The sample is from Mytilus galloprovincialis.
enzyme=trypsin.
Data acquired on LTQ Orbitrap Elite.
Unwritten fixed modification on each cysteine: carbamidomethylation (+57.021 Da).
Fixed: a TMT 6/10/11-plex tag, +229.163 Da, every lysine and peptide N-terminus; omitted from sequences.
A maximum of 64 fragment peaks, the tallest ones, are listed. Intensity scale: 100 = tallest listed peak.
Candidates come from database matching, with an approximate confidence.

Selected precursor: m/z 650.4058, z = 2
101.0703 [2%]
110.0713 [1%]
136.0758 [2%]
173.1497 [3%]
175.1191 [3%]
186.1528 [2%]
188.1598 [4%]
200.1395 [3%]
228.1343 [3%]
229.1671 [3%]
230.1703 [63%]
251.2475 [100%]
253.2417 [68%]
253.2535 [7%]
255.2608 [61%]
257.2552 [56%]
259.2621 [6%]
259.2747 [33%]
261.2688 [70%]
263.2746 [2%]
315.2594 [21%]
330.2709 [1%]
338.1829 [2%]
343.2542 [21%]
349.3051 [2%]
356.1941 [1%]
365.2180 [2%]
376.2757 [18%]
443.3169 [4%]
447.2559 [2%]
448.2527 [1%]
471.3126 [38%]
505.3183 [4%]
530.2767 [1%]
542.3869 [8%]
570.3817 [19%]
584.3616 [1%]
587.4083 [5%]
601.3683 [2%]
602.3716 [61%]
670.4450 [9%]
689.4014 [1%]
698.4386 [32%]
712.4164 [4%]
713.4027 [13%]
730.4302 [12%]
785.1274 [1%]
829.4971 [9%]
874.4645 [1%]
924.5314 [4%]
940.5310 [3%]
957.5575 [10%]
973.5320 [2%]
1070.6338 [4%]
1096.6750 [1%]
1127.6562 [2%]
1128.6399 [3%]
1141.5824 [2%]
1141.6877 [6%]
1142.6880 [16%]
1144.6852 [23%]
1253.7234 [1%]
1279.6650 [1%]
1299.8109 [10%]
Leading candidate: IQVQPEK
Match confidence: 0.99
Molecular formula: C53[13C]8H104N12[15N]2O16; Calculated monoisotopic mass: 1298.7964 Da; Matched intensity: 42%; Cleavages seen: 6 of 6; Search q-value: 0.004; From protein: Solute carrier family 25 (Mitochondrial phosphate transporter), member 3 (MGAL_10B006256, A0A8B6FIW7); Residues: 119-125; Protein's organism: Mytilus galloprovincialis
Peak labels:
101.0703 [2%] <imm. Q>
110.0713 [1%] <unknown>
136.0758 [2%] <unknown>
173.1497 [3%] <unknown>
175.1191 [3%] <unknown>
186.1528 [2%] <unknown>
188.1598 [4%] <unknown>
200.1395 [3%] <unknown>
228.1343 [3%] <unknown>
229.1671 [3%] <unknown>
230.1703 [63%] <tag ion>
251.2475 [100%] <unknown>
253.2417 [68%] <unknown>
253.2535 [7%] <unknown>
255.2608 [61%] <unknown>
257.2552 [56%] <unknown>
259.2621 [6%] <unknown>
259.2747 [33%] <unknown>
261.2688 [70%] <unknown>
263.2746 [2%] <unknown>
315.2594 [21%] <a1>
330.2709 [1%] <unknown>
338.1829 [2%] <unknown>
343.2542 [21%] <b1>
349.3051 [2%] <unknown>
356.1941 [1%] <internal QVQ>
365.2180 [2%] <unknown>
376.2757 [18%] <y1>
443.3169 [4%] <a2>
447.2559 [2%] <unknown>
448.2527 [1%] <unknown>
471.3126 [38%] <b2>
505.3183 [4%] <y2>
530.2767 [1%] <unknown>
542.3869 [8%] <a3>
570.3817 [19%] <b3>
584.3616 [1%] <y3-H2O>
587.4083 [5%] <unknown>
601.3683 [2%] <unknown>
602.3716 [61%] <y3>
670.4450 [9%] <a4>
689.4014 [1%] <unknown>
698.4386 [32%] <b4>
712.4164 [4%] <y4-H2O>
713.4027 [13%] <y4-NH3>
730.4302 [12%] <y4>
785.1274 [1%] <unknown>
829.4971 [9%] <y5>
874.4645 [1%] <unknown>
924.5314 [4%] <b6>
940.5310 [3%] <y6-NH3>
957.5575 [10%] <y6>
973.5320 [2%] <unknown>
1070.6338 [4%] <unknown>
1096.6750 [1%] <unknown>
1127.6562 [2%] <unknown>
1128.6399 [3%] <unknown>
1141.5824 [2%] <unknown>
1141.6877 [6%] <unknown>
1142.6880 [16%] <unknown>
1144.6852 [23%] <unknown>
1253.7234 [1%] <unknown>
1279.6650 [1%] <unknown>
1299.8109 [10%] <precursor>
Probable second peptide in the scan: VVSSSPIVER, charge 2, m/z 651.39; its peaks: y1 175.1191, b5 689.4014, y8 874.4645, y9 973.5320, b9 1127.6562